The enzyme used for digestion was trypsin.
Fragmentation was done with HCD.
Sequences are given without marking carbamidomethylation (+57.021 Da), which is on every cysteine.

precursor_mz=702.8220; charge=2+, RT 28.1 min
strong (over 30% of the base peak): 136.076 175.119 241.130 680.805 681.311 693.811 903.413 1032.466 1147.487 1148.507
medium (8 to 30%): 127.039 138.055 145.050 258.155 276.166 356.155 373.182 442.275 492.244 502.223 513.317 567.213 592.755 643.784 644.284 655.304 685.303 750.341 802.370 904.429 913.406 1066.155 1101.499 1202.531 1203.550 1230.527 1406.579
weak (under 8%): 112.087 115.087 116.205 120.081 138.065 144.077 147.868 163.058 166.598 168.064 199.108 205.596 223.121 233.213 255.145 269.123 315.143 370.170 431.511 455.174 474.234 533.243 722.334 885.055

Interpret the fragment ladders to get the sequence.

The precursor ion (m/z 702.8220, charge 2+) has a neutral mass of 1403.629 Da.

y ladder, starting at 19.018 for water plus a proton, read from the C-terminus:
y1 175.119: +156.101 = R
y(n) 492.244: +317.125 = a gap that could be M + W
y(n) 655.304: +163.060 = Y
y(n) 802.370: +147.066 = F
y(n) 903.413: +101.043 = T
y(n) 1032.466: +129.053 = E
y(n) 1147.487: +115.021 = D
Gap from the last y ion to MH+: 257.15 = a gap that could be E + K, or R + T

b fragments, read from the N-terminus, starting with one proton (1.007):
b2 258.155: +257.148 = a gap that could be E + K, or R + T
b3 373.182: +115.027 = D
b4 502.223: +129.041 = E
b6 750.341: +248.118 = a gap that could be F + T
b7 913.406: +163.065 = Y
b9 1101.499: +188.093 = a gap that could be S + T
b10 1230.527: +129.028 = E
Gap between the last b ion and the whole peptide (MH+, less water): 156.10 = R

That gives [257.148 Da]DETFY[188.093 Da]ER; these steps do not settle the rest.

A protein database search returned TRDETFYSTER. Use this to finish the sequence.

TR weighs 257.149, for the gap of 257.148.
ST weighs 188.080, for the gap of 188.093.
Calculated mass 1403.632 Da; observed 1403.629 Da.

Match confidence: 0.99
What each peak is: 175.119: y1 +R, 492.244: y4 +STE, 655.304: y5 +Y, 802.370: y6 +F, 903.413: y7 +T, 1032.466: y8 +E, 1147.487: y9 +D, 258.155: b2 +TR, 373.182: b3 +D, 502.223: b4 +E, 750.341: b6 +TF, 913.406: b7 +Y, 1101.499: b9 +ST, 1230.527: b10 +E, 474.234: y4-H2O, 643.784: y10-NH3²⁺, 241.130: b2-NH3, 356.155: b3-NH3, 1202.531: a10, 693.811: precursor-H2O²⁺, 112.087: imm. R-NH3, 120.081: imm. F, 136.076: imm. Y, 644.284: y10-NH3²⁺ M+1